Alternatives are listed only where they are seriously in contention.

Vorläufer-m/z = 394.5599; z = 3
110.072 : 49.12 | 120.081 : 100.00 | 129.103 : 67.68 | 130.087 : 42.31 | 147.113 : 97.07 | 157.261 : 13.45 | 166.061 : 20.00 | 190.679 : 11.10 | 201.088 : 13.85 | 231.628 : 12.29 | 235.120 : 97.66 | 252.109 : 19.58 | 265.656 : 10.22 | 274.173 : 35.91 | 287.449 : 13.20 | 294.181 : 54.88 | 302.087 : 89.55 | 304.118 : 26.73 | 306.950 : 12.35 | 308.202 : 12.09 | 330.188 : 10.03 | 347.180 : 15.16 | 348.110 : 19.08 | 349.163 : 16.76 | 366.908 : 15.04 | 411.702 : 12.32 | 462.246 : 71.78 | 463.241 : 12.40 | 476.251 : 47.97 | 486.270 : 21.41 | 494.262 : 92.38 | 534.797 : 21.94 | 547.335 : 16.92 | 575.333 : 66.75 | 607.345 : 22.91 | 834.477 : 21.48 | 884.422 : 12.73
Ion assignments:
147.113  y1
294.181  y2
494.262  y4
607.345  y5
834.477  y7
486.270  y8(2+)
534.797  y9(2+)
462.246  b4
231.628  b4(2+)
575.333  b5
129.103  y1-18
130.087  y1-17
476.251  y4-18
330.188  b3-18
547.335  a5
201.088  internal EA
235.120  internal PH
252.109  internal HN
349.163  internal PHN
110.072  immonium H
120.081  immonium F
Matches:
* LPHNLIEAFK (very strong, 99%)
PTMs: none | Elemental formula: C56H88N14O14 | Precursor error: -2.2 ppm | Share of listed intensity explained: 74% | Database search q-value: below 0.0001

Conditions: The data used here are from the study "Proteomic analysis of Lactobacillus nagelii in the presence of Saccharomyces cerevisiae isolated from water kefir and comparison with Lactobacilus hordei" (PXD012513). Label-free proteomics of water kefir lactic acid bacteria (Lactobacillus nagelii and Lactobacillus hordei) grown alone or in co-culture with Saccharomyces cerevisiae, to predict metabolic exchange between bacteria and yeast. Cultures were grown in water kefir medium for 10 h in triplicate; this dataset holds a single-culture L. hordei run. The peptides come from proteins digested with trypsin. Fragmentation was carried out by HCD, with Q Exactive HF as the instrument.